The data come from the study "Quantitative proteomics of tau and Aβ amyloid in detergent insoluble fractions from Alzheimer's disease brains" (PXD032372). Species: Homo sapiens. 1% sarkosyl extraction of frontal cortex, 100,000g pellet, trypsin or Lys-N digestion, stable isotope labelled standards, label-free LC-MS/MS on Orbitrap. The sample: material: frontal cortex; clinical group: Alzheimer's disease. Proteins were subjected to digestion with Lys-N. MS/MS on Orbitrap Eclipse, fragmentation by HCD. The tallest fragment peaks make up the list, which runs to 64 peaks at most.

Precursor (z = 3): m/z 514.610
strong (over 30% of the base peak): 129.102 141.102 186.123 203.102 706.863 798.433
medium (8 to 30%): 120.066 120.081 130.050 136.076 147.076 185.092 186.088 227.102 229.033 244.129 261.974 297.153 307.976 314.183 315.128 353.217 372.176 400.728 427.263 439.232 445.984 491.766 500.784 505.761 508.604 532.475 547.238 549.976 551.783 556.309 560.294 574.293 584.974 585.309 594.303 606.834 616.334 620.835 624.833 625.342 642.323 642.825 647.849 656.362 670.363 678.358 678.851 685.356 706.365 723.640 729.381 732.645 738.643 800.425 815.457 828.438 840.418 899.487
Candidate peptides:
- [Carbamidomethyl]-KQIEELKGQEVSP (55%)
- K[Carbamidomethyl]QIEELKGQEVSP (30%)
The fragments leave the site open.
Protein's organism: Homo sapiens
Peak identities, assuming the first: y2-H2O (185.092), b1 (186.123), y2 (203.102), b2-NH3 (297.153), b2 (314.183), internal GQE (315.128), internal IEE (372.176), b3 (427.263), precursor-H2O+++ (508.604), b4 (556.309), b10++ (620.835), b11++ (670.363), y12++ (678.851), b5 (685.356), b6 (798.433)